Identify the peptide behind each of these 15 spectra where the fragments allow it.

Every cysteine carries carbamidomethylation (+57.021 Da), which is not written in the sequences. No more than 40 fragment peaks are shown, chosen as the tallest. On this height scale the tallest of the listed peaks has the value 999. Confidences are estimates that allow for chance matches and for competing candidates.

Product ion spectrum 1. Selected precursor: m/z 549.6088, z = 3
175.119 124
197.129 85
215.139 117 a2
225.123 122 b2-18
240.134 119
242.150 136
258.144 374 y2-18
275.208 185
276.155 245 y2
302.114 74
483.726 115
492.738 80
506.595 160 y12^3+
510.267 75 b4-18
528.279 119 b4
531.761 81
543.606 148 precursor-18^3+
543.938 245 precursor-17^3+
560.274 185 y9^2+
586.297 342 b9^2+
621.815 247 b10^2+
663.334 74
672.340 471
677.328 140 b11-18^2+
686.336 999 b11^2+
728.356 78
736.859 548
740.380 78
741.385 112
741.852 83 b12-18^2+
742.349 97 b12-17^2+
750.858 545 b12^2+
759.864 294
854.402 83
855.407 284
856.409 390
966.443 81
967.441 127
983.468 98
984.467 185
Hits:
1. ELREPQFRDAEEK | 90%
Mods: none; Precursor mass error: -0.9 ppm; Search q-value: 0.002

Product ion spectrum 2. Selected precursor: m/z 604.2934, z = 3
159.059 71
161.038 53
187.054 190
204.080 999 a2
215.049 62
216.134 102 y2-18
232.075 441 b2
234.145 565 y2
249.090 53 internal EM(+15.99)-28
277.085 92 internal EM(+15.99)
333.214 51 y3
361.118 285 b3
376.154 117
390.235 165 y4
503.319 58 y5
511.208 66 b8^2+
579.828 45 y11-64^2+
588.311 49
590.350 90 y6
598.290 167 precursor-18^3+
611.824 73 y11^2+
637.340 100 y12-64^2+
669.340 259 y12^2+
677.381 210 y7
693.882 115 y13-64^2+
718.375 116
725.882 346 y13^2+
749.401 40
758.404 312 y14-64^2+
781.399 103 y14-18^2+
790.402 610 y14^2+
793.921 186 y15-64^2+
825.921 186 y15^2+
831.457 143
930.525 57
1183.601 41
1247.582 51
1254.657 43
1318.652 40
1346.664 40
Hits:
1. CAEIDREM(+15.99)ISSLGVSK | 99%
Mods: oxidation on M8; Precursor mass error: -0.9 ppm; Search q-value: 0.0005

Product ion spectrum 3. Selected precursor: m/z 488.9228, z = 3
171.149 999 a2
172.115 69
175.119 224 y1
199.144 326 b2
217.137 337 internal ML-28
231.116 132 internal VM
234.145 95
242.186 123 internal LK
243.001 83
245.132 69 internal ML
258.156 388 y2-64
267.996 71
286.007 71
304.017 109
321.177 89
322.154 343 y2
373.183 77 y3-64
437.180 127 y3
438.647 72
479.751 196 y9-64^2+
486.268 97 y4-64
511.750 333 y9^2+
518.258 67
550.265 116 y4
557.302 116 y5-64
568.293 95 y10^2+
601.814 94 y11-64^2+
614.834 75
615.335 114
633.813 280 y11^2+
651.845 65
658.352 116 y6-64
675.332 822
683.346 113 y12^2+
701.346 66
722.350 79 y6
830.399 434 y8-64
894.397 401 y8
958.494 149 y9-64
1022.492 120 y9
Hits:
1. VVMLKGDTALDM(+15.99)R | 99%
Mods: oxidation on M12; Precursor mass error: -0.7 ppm; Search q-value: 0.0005

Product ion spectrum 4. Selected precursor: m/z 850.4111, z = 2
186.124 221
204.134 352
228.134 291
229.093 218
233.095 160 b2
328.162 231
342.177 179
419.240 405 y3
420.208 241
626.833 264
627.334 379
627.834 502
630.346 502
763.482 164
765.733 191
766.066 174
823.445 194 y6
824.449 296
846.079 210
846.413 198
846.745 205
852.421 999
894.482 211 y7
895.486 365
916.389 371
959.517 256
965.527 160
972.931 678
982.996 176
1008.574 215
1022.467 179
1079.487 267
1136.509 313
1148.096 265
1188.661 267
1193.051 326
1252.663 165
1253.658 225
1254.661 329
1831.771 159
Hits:
1. MTTDPM(+15.99)LAYLQPFR | 90%
Mods: oxidation on M6; Precursor mass error: -1.9 ppm; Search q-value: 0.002

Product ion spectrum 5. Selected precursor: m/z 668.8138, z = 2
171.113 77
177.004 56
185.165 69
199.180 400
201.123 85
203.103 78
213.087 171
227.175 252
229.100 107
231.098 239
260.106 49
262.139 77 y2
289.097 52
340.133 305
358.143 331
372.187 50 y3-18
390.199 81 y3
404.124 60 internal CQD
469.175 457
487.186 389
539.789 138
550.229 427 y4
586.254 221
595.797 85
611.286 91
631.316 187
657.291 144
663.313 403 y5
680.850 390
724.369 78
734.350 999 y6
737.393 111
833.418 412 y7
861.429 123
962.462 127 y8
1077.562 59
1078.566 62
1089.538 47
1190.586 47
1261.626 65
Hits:
1. CLTEVALCQDK | 99%
Mods: only the fixed ones; Precursor mass error: -2.4 ppm; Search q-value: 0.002

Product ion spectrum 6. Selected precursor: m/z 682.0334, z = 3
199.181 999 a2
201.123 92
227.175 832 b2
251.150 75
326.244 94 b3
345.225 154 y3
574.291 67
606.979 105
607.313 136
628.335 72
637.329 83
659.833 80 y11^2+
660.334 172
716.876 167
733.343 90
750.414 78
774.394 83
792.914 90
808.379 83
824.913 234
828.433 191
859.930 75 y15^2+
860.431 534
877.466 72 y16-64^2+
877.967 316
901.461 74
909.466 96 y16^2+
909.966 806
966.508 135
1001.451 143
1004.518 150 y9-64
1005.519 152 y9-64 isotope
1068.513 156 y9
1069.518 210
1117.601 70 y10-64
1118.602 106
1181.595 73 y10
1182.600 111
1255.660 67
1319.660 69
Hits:
1. ILVATDIHLGFM(+15.99)EKDAVR | 90%
Mods: oxidation on M12; Precursor mass error: -1.9 ppm; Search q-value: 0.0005

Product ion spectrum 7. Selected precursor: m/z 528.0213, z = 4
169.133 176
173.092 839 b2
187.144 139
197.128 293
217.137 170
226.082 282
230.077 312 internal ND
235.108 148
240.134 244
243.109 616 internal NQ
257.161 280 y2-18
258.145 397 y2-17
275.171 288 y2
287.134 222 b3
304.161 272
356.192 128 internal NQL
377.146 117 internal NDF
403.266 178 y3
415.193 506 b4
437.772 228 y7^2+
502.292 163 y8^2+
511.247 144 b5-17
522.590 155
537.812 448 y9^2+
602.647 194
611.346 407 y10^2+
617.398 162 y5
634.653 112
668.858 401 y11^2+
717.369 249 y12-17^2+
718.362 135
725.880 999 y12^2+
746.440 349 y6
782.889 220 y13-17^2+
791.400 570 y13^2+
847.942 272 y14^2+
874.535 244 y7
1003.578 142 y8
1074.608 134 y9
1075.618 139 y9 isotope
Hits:
1. TANQLMNDFAEKETLKQK | 99%
Mods: none; Precursor mass error: -0.5 ppm; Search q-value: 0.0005

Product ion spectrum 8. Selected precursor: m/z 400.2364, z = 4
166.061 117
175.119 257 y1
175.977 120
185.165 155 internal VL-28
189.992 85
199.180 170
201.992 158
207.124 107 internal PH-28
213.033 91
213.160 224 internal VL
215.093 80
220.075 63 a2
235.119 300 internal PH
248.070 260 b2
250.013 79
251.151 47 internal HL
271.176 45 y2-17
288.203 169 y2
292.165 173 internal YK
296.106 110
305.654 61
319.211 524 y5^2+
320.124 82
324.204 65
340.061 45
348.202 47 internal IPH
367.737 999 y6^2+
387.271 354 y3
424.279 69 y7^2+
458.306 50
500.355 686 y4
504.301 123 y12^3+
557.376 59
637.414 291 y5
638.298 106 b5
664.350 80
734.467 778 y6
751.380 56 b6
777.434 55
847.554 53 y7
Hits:
1. SCYKVLIPHLVIR | 99%
Mods: only the fixed ones; Precursor mass error: -0.6 ppm; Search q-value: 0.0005

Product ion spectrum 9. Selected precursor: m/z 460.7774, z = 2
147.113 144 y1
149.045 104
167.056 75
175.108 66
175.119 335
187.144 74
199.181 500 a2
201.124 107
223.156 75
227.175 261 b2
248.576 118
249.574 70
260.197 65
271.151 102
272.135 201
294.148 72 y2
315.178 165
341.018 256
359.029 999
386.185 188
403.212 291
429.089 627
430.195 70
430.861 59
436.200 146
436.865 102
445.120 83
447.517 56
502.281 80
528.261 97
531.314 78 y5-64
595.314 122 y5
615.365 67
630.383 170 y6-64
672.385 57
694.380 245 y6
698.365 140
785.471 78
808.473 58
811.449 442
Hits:
1. ILVSLTM(+15.99)K | 98%
Mods: oxidation on M7; Precursor mass error: -1.1 ppm; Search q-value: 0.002

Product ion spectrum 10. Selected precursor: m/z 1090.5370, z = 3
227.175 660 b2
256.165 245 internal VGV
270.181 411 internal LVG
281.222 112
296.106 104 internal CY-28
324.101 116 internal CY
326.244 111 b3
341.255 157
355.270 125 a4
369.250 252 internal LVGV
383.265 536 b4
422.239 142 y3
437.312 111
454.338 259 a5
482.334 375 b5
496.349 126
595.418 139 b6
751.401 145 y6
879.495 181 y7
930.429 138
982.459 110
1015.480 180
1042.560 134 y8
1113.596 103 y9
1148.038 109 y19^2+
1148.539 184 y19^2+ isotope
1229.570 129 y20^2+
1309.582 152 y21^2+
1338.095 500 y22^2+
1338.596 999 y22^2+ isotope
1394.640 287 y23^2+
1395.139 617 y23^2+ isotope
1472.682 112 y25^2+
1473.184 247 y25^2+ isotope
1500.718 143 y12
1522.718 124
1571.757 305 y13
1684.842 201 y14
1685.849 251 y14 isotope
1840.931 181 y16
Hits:
1. LLVGVLGCYCYMGVIAEEEAYKSELFQK | 99%
Mods: only the fixed ones; Precursor mass error: +1.0 ppm; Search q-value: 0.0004

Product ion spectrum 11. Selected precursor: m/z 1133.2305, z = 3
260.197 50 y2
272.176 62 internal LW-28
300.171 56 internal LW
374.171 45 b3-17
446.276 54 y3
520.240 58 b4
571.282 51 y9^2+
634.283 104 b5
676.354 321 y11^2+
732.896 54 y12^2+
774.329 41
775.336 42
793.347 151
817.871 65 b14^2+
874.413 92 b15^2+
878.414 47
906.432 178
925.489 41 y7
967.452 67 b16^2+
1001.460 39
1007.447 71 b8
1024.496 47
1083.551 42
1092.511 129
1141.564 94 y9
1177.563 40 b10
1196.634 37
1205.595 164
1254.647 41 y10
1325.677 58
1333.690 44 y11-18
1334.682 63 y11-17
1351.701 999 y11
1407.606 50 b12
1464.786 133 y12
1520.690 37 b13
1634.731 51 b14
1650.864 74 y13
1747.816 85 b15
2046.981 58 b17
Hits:
1. FDKENPFEGLDDINLWIPLSENHDIWIK | 99%
Mods: none; Precursor mass error: +0.9 ppm; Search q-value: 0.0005

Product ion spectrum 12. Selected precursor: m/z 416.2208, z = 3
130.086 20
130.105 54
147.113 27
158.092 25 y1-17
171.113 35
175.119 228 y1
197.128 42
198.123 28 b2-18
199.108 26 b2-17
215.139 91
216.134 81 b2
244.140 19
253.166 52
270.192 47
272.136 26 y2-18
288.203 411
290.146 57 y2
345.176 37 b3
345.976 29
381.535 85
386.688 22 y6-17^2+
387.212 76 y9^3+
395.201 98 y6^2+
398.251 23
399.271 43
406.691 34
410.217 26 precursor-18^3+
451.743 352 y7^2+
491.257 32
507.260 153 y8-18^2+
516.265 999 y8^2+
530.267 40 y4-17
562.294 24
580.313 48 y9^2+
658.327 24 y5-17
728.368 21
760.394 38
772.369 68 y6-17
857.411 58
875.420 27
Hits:
1. SKEINQTRDR | 98%
Mods: none; Precursor mass error: -1.6 ppm; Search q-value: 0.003

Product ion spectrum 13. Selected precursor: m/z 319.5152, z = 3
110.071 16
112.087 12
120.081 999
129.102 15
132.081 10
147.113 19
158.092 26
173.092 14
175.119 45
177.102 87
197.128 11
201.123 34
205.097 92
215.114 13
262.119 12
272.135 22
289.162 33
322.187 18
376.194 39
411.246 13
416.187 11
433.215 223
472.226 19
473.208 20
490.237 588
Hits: unknown

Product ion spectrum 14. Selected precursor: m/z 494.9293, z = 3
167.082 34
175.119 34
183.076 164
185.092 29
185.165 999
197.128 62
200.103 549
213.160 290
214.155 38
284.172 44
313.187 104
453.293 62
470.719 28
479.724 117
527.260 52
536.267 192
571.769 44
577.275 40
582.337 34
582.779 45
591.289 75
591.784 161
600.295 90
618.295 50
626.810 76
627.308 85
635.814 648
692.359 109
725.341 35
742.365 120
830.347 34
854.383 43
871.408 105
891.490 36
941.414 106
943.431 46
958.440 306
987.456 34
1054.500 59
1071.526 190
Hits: unknown

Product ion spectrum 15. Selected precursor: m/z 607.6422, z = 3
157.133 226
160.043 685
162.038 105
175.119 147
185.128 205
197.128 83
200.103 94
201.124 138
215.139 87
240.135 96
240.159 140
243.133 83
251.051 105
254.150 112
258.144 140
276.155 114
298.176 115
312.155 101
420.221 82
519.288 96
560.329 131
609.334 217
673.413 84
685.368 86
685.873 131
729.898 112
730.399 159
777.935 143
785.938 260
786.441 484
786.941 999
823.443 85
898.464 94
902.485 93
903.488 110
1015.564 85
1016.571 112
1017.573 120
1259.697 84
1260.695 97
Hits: none found

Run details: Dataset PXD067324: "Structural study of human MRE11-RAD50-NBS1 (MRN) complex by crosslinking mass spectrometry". The sample analysed here came from Homo sapiens. Crosslinking mass spectrometry of purified recombinant human MRE11-RAD50-NBS1 (MRN) complex bound to DNA in the presence of ATM, to support cryo-EM structural models of DNA end sensing. One crosslinked gel sample was injected twice with two stepped collision energy settings. The peptides result from digestion with trypsin. Tandem mass spectra were obtained on Orbitrap Exploris 480. Multiply charged fragments may be listed at their singly charged m/z, since the data were charge-deconvoluted.